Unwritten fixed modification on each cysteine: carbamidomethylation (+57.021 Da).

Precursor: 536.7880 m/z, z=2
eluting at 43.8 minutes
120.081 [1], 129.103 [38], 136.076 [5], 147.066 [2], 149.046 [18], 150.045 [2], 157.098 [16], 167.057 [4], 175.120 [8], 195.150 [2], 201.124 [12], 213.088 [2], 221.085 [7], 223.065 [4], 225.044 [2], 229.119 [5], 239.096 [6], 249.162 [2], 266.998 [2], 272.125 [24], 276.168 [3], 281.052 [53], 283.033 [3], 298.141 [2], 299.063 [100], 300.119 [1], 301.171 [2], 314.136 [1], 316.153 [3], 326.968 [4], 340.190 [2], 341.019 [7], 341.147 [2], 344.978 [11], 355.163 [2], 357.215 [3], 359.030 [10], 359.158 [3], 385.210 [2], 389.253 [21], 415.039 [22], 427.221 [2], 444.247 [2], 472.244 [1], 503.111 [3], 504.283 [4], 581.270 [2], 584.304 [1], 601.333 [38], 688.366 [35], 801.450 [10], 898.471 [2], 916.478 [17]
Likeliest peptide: GVDLSPDITR
Confidence: 99%
Monoisotopic mass: 1071.5560 Da; Error: +5.0 ppm; Matched intensity: 48%; Bond coverage: 8 of 9; Protein: EPM2A-interacting protein 1 (EPM2AIP1, Q7L775); Residues: 142-151; Residues whose order the peaks leave open: G1-V2
Annotation:
120.081 [1] "unknown", 129.103 [38] "a2", 136.076 [5] "unknown", 147.066 [2] "unknown", 149.046 [18] "unknown", 150.045 [2] "unknown", 157.098 [16] "b2", 167.057 [4] "unknown", 175.120 [8] "y1", 195.150 [2] "unknown", 201.124 [12] "int(LS)", 213.088 [2] "int(PD)", 221.085 [7] "unknown", 223.065 [4] "unknown", 225.044 [2] "unknown", 229.119 [5] "int(DL)", 239.096 [6] "unknown", 249.162 [2] "unknown", 266.998 [2] "unknown", 272.125 [24] "b3", 276.168 [3] "y2", 281.052 [53] "unknown", 283.033 [3] "unknown", 298.141 [2] "int(DLS-H2O)", 299.063 [100] "unknown", 300.119 [1] "int(SPD)", 301.171 [2] "y5²⁺", 314.136 [1] "unknown", 316.153 [3] "int(DLS)", 326.968 [4] "unknown", 340.190 [2] "unknown", 341.019 [7] "unknown", 341.147 [2] "unknown", 344.978 [11] "unknown", 355.163 [2] "unknown", 357.215 [3] "a4", 359.030 [10] "unknown", 359.158 [3] "unknown", 385.210 [2] "b4", 389.253 [21] "y3", 415.039 [22] "unknown", 427.221 [2] "int(PDIT)", 444.247 [2] "a5", 472.244 [1] "b5", 503.111 [3] "unknown", 504.283 [4] "y4", 581.270 [2] "unknown", 584.304 [1] "y5-NH3", 601.333 [38] "y5", 688.366 [35] "y6", 801.450 [10] "y7", 898.471 [2] "y8-H2O", 916.478 [17] "y8"

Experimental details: Species sampled: Homo sapiens. Fragmentation used: HCD.